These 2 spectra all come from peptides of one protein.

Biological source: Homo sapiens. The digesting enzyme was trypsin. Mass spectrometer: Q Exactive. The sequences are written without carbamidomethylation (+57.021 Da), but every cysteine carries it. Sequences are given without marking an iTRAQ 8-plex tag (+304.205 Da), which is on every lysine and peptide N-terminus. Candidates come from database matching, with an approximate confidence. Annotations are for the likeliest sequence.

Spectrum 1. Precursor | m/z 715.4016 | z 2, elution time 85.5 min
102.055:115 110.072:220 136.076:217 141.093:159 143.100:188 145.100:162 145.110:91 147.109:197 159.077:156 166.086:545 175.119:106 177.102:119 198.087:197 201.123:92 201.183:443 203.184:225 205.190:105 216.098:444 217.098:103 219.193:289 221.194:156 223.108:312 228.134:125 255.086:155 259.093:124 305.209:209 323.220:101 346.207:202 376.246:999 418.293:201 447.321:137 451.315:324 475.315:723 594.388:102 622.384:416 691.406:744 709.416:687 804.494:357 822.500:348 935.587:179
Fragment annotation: int. TG = 159.077; y1 = 166.086; int. NT-H2O = 198.087; int. SI = 201.123; int. NT = 216.098; y2 = 223.108; int. LN = 228.134; b1 = 376.246; a2 = 447.321; b2 = 475.315; a3 = 594.388; b3 = 622.384; b4-H2O = 691.406; b4 = 709.416; b5-H2O = 804.494; b5 = 822.500; b6 = 935.587
Interpretation: AVFSILNTGGF (prob. 99%)

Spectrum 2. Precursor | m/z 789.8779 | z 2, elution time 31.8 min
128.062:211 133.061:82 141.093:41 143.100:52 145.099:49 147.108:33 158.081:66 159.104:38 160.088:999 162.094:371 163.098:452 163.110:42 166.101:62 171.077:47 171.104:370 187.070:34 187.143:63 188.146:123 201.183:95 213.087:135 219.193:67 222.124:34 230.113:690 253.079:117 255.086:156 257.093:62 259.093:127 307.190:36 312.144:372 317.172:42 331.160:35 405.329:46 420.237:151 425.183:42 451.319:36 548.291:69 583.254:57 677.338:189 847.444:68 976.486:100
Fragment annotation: y1 = 133.061; y2-NH3 = 213.087; y2 = 230.113; y3 = 331.160; b1 = 420.237; b3 = 548.291; b4 = 677.338; b6 = 847.444; b7 = 976.486
Interpretation: DGAELGEAGGSTPN (prob. 99%)

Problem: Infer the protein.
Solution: Mas-related G-protein coupled receptor member F (MRGPRF, Q96AM1).

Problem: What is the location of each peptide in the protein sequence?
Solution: AVFSILNTGGF (97-107), DGAELGEAGGSTPN (316-329).

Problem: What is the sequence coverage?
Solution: 25 of the 343 residues, or 7%.